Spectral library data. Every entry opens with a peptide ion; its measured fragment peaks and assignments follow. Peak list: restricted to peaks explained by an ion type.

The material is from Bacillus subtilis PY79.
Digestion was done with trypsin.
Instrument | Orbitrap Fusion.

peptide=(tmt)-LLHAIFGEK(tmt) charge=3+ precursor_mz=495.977
110.072 <230> "H immonium"
120.081 <44> "F immonium"
230.171 <96> "whole tag"
315.261 <26> "a1"
343.256 <126> "b1"
376.277 <107> "y1"
428.345 <37> "a2"
456.340 <620> "b2"
505.320 <56> "y2"
544.332 <11> "y3-H2O"
562.342 <286> "y3"
565.405 <220> "a3"
593.400 <999> "b3"
636.442 <62> "a4"
664.437 <300> "b4"
709.411 <381> "y4"
749.526 <56> "a5"
777.522 <18> "b5"
822.495 <69> "y5"
893.532 <22> "y6"
Certainty: very strong, 99%

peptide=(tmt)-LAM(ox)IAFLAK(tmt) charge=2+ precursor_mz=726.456
120.081 <70> "F immonium"
230.171 <999> "whole tag"
315.260 <350> "a1"
332.198 <36> "internal IAF"
343.256 <472> "b1"
376.277 <379> "y1"
386.298 <92> "a2"
414.293 <391> "b2"
447.315 <384> "y2"
497.331 <429> "b3-CH4SO"
560.400 <236> "y3"
561.329 <151> "b3"
610.415 <298> "b4-CH4SO"
674.411 <95> "b4"
681.453 <408> "b5-CH4SO"
707.468 <331> "y4"
745.451 <93> "b5"
778.506 <417> "y5"
828.521 <378> "b6-CH4SO"
891.590 <183> "y6"
892.519 <70> "b6"
941.605 <276> "b7-CH4SO"
974.627 <242> "y7-CH4SO"
1012.643 <125> "b8-CH4SO"
1045.664 <330> "y8-CH4SO"
Certainty: very strong, 99%

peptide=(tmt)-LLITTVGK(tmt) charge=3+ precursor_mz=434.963
157.097 <11> "internal VG"
230.171 <230> "whole tag"
315.260 <104> "a1"
343.255 <395> "b1"
376.277 <114> "y1"
428.345 <83> "a2"
433.299 <999> "y2"
456.340 <875> "b2"
532.368 <208> "y3"
541.430 <56> "a3"
569.425 <315> "b3"
633.416 <69> "y4"
642.479 <13> "a4"
652.462 <255> "b4-H2O"
670.473 <131> "b4"
734.464 <14> "y5"
743.526 <22> "a5"
753.510 <130> "b5-H2O"
771.521 <36> "b5"
Certainty: very strong, 99%